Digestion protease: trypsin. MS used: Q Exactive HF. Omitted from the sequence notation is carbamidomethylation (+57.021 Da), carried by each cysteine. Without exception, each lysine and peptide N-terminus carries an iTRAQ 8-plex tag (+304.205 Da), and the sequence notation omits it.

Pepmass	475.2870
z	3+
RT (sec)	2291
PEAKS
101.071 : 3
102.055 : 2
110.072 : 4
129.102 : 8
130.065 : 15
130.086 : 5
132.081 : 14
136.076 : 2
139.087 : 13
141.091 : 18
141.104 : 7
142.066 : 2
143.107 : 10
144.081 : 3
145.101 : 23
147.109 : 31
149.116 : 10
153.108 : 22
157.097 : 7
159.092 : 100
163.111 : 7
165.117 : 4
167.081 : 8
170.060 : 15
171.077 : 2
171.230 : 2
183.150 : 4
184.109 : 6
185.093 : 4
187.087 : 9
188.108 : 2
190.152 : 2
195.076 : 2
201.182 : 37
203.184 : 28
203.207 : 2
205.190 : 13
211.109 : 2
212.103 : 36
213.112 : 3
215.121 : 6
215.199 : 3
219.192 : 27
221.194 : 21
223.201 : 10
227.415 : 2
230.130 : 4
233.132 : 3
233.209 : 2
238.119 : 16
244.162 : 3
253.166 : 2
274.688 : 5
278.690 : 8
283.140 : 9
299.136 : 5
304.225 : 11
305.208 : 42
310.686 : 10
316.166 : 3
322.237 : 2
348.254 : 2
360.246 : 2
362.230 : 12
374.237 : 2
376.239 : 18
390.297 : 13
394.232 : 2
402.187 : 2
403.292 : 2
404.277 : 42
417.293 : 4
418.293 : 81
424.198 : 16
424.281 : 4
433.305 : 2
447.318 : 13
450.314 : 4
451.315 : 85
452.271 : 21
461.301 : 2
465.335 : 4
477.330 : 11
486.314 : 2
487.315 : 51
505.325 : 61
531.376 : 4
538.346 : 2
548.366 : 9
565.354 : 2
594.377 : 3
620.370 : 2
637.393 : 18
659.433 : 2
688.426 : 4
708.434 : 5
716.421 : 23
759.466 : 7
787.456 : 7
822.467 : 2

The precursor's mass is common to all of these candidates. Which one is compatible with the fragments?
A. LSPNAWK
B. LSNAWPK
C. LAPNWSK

Select A (LSPNAWK). Looking at matched b and y ions, we get 8 for A, 5 for B and 3 for C.

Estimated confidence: almost certain, 99%
Interpreted peaks: y1 (451.315), y2 (637.393), y3 (708.434), y4 (822.467), b1 (418.293), b2 (505.325), b4 (716.421), b5 (787.456), y1-18 (433.305), y2-17 (620.370), y2-17^2 (310.686), b2-18 (487.315), a1 (390.297), a2 (477.330), a4 (688.426), a5 (759.466), int. PNA (283.140), W immonium (159.092), tag ion (305.208)